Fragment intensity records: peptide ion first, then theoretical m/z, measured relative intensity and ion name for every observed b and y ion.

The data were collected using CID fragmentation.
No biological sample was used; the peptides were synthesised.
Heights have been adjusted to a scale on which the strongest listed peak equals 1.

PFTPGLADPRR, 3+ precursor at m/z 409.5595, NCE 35
pic 175.12 intensité 0.090 <y1>
pic 214.64 intensité 1.000 <y3^2>
pic 245.13 intensité 0.090 <b2>
pic 272.15 intensité 0.020 <y4^2>
pic 346.18 intensité 0.080 <b3>
pic 392.72 intensité 0.030 <y7^2>
pic 428.27 intensité 0.050 <y3>
pic 441.25 intensité 0.290 <y8^2>
pic 491.78 intensité 0.350 <y9^2>
pic 500.25 intensité 0.100 <b5>
pic 543.30 intensité 0.020 <y4>
pic 565.31 intensité 0.260 <y10^2>
pic 613.33 intensité 0.020 <b6>
pic 614.34 intensité 0.010 <y5>
pic 799.40 intensité 0.160 <b8>

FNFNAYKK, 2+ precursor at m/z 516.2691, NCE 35
pic 147.11 intensité 0.010 <y1>
pic 262.12 intensité 0.450 <b2>
pic 275.21 intensité 0.060 <y2>
pic 385.71 intensité 0.050 <y6^2>
pic 409.19 intensité 0.060 <b3>
pic 438.27 intensité 0.100 <y3>
pic 443.22 intensité 0.350 <b7^2>
pic 509.31 intensité 0.120 <y4>
pic 594.27 intensité 0.070 <b5>
pic 623.35 intensité 0.350 <y5>
pic 757.33 intensité 0.090 <b6>
pic 770.42 intensité 1.000 <y6>
pic 884.46 intensité 0.130 <y7>
pic 885.43 intensité 0.110 <b7>

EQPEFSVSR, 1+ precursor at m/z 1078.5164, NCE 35
pic 448.25 intensité 0.060 <y4>
pic 595.32 intensité 0.770 <y5>
pic 631.27 intensité 0.030 <b5>
pic 718.30 intensité 0.030 <b6>
pic 724.36 intensité 0.050 <y6>
pic 817.37 intensité 0.050 <b7>
pic 821.42 intensité 0.310 <y7>
pic 949.47 intensité 1.000 <y8>

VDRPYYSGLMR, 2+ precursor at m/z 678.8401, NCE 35
pic 371.20 intensité 0.090 <b3>
pic 476.26 intensité 0.020 <y4>
pic 493.74 intensité 0.020 <y8^2>
pic 526.26 intensité 0.010 <b9^2>
pic 563.30 intensité 0.130 <y5>
pic 571.79 intensité 1.000 <y9^2>
pic 629.31 intensité 0.020 <y10^2>
pic 631.32 intensité 0.010 <b5>
pic 726.36 intensité 0.030 <y6>
pic 794.38 intensité 0.020 <b6>
pic 881.42 intensité 0.010 <b7>
pic 889.42 intensité 0.020 <y7>
pic 938.44 intensité 0.030 <b8>
pic 986.48 intensité 0.420 <y8>
pic 1051.52 intensité 0.060 <b9>
pic 1182.56 intensité 0.080 <b10>

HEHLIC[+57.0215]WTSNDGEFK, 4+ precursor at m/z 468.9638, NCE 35
pic 294.18 intensité 0.121 <y2>
pic 298.14 intensité 0.091 <y5^2>
pic 315.67 intensité 0.061 <b5^2>
pic 326.15 intensité 0.030 <b7^3>
pic 355.16 intensité 0.636 <y6^2>
pic 359.84 intensité 1.000 <b8^3>
pic 388.85 intensité 0.091 <b9^3>
pic 395.69 intensité 0.121 <b6^2>
pic 398.68 intensité 0.182 <y7^2>
pic 404.17 intensité 0.030 <b3>
pic 423.22 intensité 0.061 <y3>
pic 426.86 intensité 0.061 <b10^3>
pic 449.20 intensité 0.212 <y8^2>
pic 480.25 intensité 0.485 <y4>
pic 484.21 intensité 0.061 <b12^3>
pic 488.73 intensité 0.212 <b7^2>
pic 517.25 intensité 0.061 <b4>
pic 527.22 intensité 0.030 <b13^3>
pic 539.25 intensité 0.849 <b8^2>
pic 576.25 intensité 0.424 <b14^3>
pic 582.77 intensité 0.758 <b9^2>
pic 595.27 intensité 0.515 <y5>
pic 630.34 intensité 0.091 <b5>
pic 639.79 intensité 0.151 <b10^2>
pic 697.30 intensité 0.030 <b11^2>
pic 709.32 intensité 0.727 <y6>
pic 790.37 intensité 0.061 <b6>
pic 796.35 intensité 0.303 <y7>

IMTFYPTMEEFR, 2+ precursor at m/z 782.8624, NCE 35
pic 245.13 intensité 0.020 <b2>
pic 322.19 intensité 0.020 <y2>
pic 346.18 intensité 0.030 <b3>
pic 451.23 intensité 0.020 <y3>
pic 493.25 intensité 0.020 <b4>
pic 536.74 intensité 0.050 <y8^2>
pic 580.27 intensité 0.060 <y4>
pic 610.28 intensité 0.020 <y9^2>
pic 656.31 intensité 0.200 <b5>
pic 660.80 intensité 0.150 <y10^2>
pic 711.31 intensité 0.020 <y5>
pic 726.32 intensité 0.040 <y11^2>
pic 753.36 intensité 0.020 <b6>
pic 812.36 intensité 0.020 <y6>
pic 909.41 intensité 1.000 <y7>
pic 985.45 intensité 0.020 <b8>
pic 1072.48 intensité 0.340 <y8>
pic 1219.55 intensité 0.090 <y9>
pic 1243.54 intensité 0.010 <b10>
pic 1320.59 intensité 0.180 <y10>
pic 1390.61 intensité 0.010 <b11>